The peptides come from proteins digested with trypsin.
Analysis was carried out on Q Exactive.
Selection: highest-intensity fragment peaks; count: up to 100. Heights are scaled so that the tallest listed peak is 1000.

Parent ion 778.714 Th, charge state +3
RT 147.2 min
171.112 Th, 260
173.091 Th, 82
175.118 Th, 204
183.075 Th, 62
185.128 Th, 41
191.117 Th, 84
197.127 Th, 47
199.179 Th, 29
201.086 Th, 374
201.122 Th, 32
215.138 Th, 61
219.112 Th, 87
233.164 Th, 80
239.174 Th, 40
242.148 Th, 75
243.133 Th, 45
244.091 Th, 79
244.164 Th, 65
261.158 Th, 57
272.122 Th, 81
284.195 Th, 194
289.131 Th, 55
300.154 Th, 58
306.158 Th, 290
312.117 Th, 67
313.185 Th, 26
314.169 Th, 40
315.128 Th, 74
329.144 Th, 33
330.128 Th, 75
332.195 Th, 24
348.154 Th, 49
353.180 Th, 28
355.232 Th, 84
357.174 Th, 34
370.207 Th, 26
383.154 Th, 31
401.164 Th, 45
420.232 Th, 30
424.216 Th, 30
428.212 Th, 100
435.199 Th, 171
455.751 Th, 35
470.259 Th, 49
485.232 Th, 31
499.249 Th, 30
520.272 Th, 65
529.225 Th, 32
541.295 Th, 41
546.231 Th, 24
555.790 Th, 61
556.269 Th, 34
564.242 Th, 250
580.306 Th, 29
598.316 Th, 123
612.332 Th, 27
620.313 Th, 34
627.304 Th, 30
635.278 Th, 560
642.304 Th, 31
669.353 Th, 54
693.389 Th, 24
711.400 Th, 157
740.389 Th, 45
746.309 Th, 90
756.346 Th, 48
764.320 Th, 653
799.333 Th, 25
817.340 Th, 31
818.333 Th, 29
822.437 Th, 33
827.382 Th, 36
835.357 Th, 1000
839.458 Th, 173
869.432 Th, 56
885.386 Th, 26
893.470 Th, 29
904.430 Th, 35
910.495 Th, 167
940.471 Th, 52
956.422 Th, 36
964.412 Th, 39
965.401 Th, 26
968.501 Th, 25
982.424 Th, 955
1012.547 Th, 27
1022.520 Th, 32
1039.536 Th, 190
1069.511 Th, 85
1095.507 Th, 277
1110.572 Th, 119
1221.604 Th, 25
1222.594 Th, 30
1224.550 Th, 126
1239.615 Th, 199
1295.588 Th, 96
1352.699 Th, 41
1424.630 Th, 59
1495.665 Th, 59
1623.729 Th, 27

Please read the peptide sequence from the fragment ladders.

Precursor m/z 778.714, charge 3+, neutral mass 2333.120 Da.

y series, C-terminal end first, starting from the mass of water plus a proton (19.018):
y1 175.118: +156.100 = R
y2 306.158: +131.040 = M
y3 435.199: +129.041 = E
y4 564.242: +129.043 = E
y5 635.278: +71.036 = A
y6 764.320: +129.042 = E
y7 835.357: +71.037 = A
y8 982.424: +147.067 = F
y9 1095.507: +113.083 = L/I
y10 1224.550: +129.043 = E
y11 1295.588: +71.038 = A
y12 1424.630: +129.042 = E
y13 1495.665: +71.035 = A
y14 1623.729: +128.064 = Q
Interval from the last y ion to the full peptide (MH+): 710.40 = a gap, left open

b ions read from the N-terminal end; the starting point is a proton (1.007):
b2 171.112: +170.105 = possibly A + V, or G + L/I
b3 284.195: +113.083 = L/I
b4 355.232: +71.037 = A
b5 470.259: +115.027 = D
b6 598.316: +128.057 = Q
b7 711.400: +113.084 = L/I
b8 839.458: +128.058 = Q
b9 910.495: +71.037 = A
b10 1039.536: +129.041 = E
b11 1110.572: +71.036 = A
b12 1239.615: +129.043 = E
b13 1352.699: +113.084 = L/I

What the steps support is [gap 170.105]LADQLQAEAELFAEAEEMR; they leave the rest open. L is written for L/I.

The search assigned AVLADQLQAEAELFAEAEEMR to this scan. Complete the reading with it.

- AV: calculated 170.106, observed 170.105
Whole peptide: calculated 2333.121 Da, measured 2333.120.

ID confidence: very strong
Interpreted peaks:
m/z 171.112: b2
m/z 173.091: int(AE-CO)
m/z 175.118: y1
m/z 183.075: int(AE-H2O)
m/z 185.128: int(LA)
m/z 191.117: int(FA-CO)
m/z 201.086: int(AE)
m/z 215.138: int(EL-CO)
m/z 219.112: int(FA)
m/z 233.164: int(LF-CO)
m/z 242.148: int(QL)
m/z 243.133: int(EL)
m/z 244.091: int(DQ)
m/z 261.158: int(LF)
m/z 272.122: int(AEA)
m/z 284.195: b3
m/z 289.131: y2-NH3
m/z 300.154: int(LAD)
m/z 306.158: y2
m/z 312.117: int(EAE-H2O)
m/z 313.185: int(LQA)
m/z 314.169: int(AEL)
m/z 315.128: int(ADQ)
m/z 329.144: int(QAE)
m/z 330.128: int(EAE)
m/z 332.195: int(LFA)
m/z 348.154: int(FAE)
m/z 355.232: b4
m/z 357.174: int(DQL)
m/z 370.207: int(QLQ)
m/z 401.164: int(AEAE)
m/z 428.212: int(LADQ)
m/z 435.199: y3
m/z 470.259: b5
m/z 485.232: int(DQLQ)
m/z 546.231: y4-H2O
m/z 564.242: y4
m/z 580.306: b6-H2O
m/z 598.316: b6
m/z 635.278: y5
m/z 693.389: b7-H2O
m/z 711.400: b7
m/z 746.309: y6-H2O
m/z 764.320: y6
m/z 817.340: y7-H2O
m/z 818.333: y7-NH3
m/z 822.437: b8-NH3
m/z 835.357: y7
m/z 839.458: b8
m/z 893.470: b9-NH3
m/z 910.495: b9
m/z 964.412: y8-H2O
m/z 965.401: y8-NH3
m/z 982.424: y8
m/z 1039.536: b10
m/z 1095.507: y9
m/z 1110.572: b11
m/z 1221.604: b12-H2O
m/z 1222.594: b12-NH3
m/z 1224.550: y10
m/z 1239.615: b12
m/z 1295.588: y11
m/z 1352.699: b13
m/z 1424.630: y12
m/z 1495.665: y13
m/z 1623.729: y14